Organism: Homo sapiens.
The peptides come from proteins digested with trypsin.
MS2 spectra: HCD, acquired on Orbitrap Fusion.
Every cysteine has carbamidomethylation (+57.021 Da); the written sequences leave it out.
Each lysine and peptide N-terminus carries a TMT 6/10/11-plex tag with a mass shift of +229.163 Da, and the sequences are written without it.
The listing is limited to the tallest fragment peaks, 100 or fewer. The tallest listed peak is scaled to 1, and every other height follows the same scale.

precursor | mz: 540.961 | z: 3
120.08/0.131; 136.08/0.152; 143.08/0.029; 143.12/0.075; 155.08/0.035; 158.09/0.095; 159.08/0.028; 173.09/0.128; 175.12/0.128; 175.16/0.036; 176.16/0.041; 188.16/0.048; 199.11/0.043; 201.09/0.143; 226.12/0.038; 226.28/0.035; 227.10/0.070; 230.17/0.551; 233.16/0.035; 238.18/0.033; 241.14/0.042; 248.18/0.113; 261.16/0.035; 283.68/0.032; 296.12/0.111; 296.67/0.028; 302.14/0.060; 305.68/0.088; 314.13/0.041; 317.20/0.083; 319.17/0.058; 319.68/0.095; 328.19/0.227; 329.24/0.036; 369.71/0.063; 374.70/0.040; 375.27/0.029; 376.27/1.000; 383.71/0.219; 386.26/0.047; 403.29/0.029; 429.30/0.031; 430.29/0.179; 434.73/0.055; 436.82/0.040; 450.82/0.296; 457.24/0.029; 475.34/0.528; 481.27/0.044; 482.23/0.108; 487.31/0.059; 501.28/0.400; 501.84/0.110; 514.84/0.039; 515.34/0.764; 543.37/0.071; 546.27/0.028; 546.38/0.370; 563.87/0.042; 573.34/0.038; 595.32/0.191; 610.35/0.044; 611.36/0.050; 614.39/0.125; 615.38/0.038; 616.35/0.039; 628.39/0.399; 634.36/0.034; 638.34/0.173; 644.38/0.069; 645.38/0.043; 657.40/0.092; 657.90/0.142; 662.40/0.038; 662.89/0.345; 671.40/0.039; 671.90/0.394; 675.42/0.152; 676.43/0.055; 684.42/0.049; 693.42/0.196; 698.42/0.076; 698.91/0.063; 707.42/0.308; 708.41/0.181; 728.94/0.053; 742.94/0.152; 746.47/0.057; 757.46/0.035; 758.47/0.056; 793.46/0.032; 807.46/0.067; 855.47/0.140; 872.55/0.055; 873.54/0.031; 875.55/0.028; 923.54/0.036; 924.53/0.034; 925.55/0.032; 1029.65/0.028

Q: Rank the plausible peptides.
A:
  VGDHQFLLYSGR (very high, 99%)

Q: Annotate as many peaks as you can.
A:
120.08	imm(F)
136.08	imm(Y)
158.09	y1-17
175.12	y1
230.17	intact tag
302.14	y3-17
319.17	y3
319.68	b4(2+)
329.24	b1
374.70	b5-18(2+)
383.71	b5(2+)
386.26	b2
457.24	b6(2+)
482.23	y4
595.32	y5
610.35	a4
638.34	b4
708.41	y6
855.47	y7

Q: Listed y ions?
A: y1, y3, y4, y5, y6 and y7.

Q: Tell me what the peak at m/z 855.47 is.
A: The ion y7 gives the peak at m/z 855.47; it corresponds to the last 7 residues (FLLYSGR), charge 1+.

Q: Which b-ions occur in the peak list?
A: b1, b2, b4, b5 and b6.